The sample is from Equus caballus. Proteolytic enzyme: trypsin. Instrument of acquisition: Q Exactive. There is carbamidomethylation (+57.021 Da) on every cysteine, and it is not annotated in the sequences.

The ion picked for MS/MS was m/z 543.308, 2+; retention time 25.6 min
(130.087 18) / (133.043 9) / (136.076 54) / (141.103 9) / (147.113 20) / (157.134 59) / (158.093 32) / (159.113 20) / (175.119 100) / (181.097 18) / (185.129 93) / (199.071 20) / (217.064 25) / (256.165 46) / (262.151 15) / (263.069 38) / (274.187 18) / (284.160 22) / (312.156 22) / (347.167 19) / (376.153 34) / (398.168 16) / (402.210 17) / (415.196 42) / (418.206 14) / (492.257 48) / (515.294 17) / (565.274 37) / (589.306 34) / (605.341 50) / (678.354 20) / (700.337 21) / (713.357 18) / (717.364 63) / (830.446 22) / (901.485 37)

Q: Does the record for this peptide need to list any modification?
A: None to report.

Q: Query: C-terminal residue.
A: The residue is arginine (R).

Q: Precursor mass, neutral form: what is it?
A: 1084.601 Da, where the mass equals 2 times (m/z − 1.00728).

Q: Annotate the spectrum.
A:
a2+ 157.134
y1-NH3+ 158.093
y1+ 175.119
b2+ 185.129
b3+ 256.165
internal NSVN 415.196
y5+ 589.306
y6-NH3+ 700.337
y6+ 717.364
y7+ 830.446
y8+ 901.485

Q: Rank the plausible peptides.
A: LAALQNSVNR
Confidence: 99%

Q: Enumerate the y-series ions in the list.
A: y1, y5, y6, y7 and y8.

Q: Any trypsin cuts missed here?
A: No.